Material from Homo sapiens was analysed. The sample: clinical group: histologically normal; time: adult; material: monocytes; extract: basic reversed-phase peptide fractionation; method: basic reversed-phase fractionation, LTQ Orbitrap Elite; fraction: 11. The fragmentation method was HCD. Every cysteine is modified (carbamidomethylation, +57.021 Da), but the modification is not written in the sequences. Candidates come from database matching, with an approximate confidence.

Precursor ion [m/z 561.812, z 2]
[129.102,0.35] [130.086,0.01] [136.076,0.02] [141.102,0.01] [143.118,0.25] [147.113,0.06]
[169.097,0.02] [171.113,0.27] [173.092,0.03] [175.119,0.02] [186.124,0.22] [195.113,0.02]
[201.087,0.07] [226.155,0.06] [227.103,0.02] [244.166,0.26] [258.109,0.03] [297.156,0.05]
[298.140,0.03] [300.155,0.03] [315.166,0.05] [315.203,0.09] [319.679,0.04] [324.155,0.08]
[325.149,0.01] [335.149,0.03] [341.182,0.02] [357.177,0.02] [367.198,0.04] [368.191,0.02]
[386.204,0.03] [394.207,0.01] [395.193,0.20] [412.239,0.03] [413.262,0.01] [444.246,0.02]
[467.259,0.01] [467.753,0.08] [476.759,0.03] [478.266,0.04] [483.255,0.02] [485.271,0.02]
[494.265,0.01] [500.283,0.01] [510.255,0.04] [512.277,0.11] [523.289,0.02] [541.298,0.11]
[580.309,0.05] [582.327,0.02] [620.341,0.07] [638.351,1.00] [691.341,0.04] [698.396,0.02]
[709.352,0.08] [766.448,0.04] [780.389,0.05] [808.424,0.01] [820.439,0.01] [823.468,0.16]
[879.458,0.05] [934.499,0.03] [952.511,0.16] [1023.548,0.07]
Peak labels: 147.11: y1 +K; 244.17: y2 +P; 315.20: y3 +A; 444.25: y4 +E; 541.30: y5 +P; 638.35: y6 +P; 319.68: y6^2; 766.45: y7 +K; 823.47: y8 +G; 412.24: y8^2; 952.51: y9 +E; 476.76: y9^2; 1023.55: y10 +A; 512.28: y10^2; 171.11: b2 +VA; 300.16: b3 +E; 357.18: b4 +G; 485.27: b5 +K; 582.33: b6 +P; 808.42: b8 +PE; 879.46: b9 +A; 129.10: y1-H2O; 130.09: y1-NH3; 226.16: y2-H2O; 523.29: y5-H2O; 620.34: y6-H2O; 934.50: y9-H2O; 467.75: y9-H2O^2; 467.26: b5-H2O; 143.12: a2; 141.10: int AP-CO; 169.10: int AP; 173.09: int AE-CO; 186.12: int GK; 195.11: int PP; 201.09: int AE; 227.10: int PE; 258.11: int AEG; 297.16: int EGK-H2O; 298.14: int PEA; 315.17: int EGK; 324.16: int PPE; 386.20: int AEGK; 395.19: int PPEA
Best candidate: VAEGKPPEAPK, very strong
Matched intensity: 89%; Cleavages seen: 10 of 10; Protein: Methionine--tRNA ligase, cytoplasmic (MARS1, P56192); Order not shown by the fragments: none